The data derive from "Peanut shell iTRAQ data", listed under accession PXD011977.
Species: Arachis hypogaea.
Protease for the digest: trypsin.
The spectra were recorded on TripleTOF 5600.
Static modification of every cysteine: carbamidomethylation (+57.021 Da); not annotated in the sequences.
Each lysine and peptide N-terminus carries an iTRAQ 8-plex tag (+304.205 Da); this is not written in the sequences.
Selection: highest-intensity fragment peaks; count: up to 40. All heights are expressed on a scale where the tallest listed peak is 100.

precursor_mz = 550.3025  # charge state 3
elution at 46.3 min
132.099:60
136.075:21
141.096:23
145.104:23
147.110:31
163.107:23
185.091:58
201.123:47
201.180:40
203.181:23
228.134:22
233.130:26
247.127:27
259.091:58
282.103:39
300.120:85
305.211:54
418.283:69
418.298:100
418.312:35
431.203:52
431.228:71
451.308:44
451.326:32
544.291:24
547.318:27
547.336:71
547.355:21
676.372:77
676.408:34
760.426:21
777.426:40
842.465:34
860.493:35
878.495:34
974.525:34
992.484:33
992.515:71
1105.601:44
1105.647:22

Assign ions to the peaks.
132.099 [y(1)], 247.127 [y(2)], 300.120 [internal PSD], 305.211 [cleaved tag], 418.298 [b(1)], 544.291 [y(5)], 547.336 [b(2)], 676.372 [b(3)], 777.426 [b(4)], 992.515 [b(6)], 1105.601 [b(7)]

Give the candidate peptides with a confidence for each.
IEETTNLIPSDI
Conf.: almost certain

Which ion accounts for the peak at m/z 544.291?
The peak at m/z 544.291 is y(5): the last 5 residues (IPSDI), charge 1+.

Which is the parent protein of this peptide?
Cupin type-1 domain-containing protein (Ahy_A03g010686, A0A445DN63), residues 405 to 416 (shared; other genes: 1).

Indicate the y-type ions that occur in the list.
y1, y2 and y5.

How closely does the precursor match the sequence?
Calc. m/z 550.3031, error -1.0 ppm.